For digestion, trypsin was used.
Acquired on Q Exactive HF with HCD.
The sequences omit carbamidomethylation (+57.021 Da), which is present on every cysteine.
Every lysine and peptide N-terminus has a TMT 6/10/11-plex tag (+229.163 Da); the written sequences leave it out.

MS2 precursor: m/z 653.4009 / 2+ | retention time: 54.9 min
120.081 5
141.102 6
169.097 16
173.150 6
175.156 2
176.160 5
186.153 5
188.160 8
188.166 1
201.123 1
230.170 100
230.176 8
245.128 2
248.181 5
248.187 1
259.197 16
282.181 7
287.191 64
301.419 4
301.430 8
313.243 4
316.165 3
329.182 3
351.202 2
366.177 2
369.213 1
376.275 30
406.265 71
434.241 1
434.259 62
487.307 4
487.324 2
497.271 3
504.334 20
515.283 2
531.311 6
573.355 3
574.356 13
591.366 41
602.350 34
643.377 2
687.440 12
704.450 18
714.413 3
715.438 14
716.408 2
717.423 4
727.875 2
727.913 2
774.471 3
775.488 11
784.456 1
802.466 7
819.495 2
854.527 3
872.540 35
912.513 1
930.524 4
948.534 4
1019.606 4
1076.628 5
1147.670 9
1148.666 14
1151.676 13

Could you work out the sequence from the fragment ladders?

Given a precursor m/z of 653.4009 and a charge of 2+, the neutral mass equals 1304.787 Da.

Take water plus a proton (19.018) as the start and read the y series from the C-terminus:
y1 376.275: +357.257 = K(+229.16)
y2 504.334: +128.059 = Q
y3 591.366: +87.032 = S
y4 704.450: +113.084 = L/I
y5 775.488: +71.038 = A
y6 872.540: +97.052 = P
y7 1019.606: +147.066 = F
Remainder from the last y ion to MH+: 286.19 = G with the terminal +229.16

In the b series, reading runs from the N-terminus and begins at a proton (1.007):
b1 287.191: +286.184 = G with the terminal +229.16
b2 434.259: +147.068 = F
b3 531.311: +97.052 = P
b4 602.350: +71.039 = A
b5 715.438: +113.088 = L/I
b6 802.466: +87.028 = S
b7 930.524: +128.058 = Q
Last b ion to MH+ minus water: 357.26 = K(+229.16)

The peptide matched here is GFPALSQK; its mass is calculated as 1304.786 Da. The steps do not tell L from I, so the letters chosen there are not shown by the ladders.

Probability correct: 0.99
Interpreted peaks:
- 376.275: y(1)+
- 504.334: y(2)+
- 591.366: y(3)+
- 704.450: y(4)+
- 775.488: y(5)+
- 872.540: y(6)+
- 1019.606: y(7)+
- 287.191: b(1)+
- 434.259: b(2)+
- 531.311: b(3)+
- 602.350: b(4)+
- 715.438: b(5)+
- 802.466: b(6)+
- 930.524: b(7)+
- 487.307: y(2)-NH3+
- 573.355: y(3)-H2O+
- 854.527: y(6)-H2O+
- 784.456: b(6)-H2O+
- 912.513: b(7)-H2O+
- 259.197: a(1)+
- 406.265: a(2)+
- 574.356: a(4)+
- 687.440: a(5)+
- 774.471: a(6)+
- 141.102: int. PA-CO
- 169.097: int. PA
- 201.123: int. LS
- 245.128: int. FP
- 282.181: int. PAL
- 316.165: int. FPA
- 329.182: int. LSQ
- 369.213: int. PALS
- 497.271: int. PALSQ
- 120.081: immonium F
- 230.170: intact tag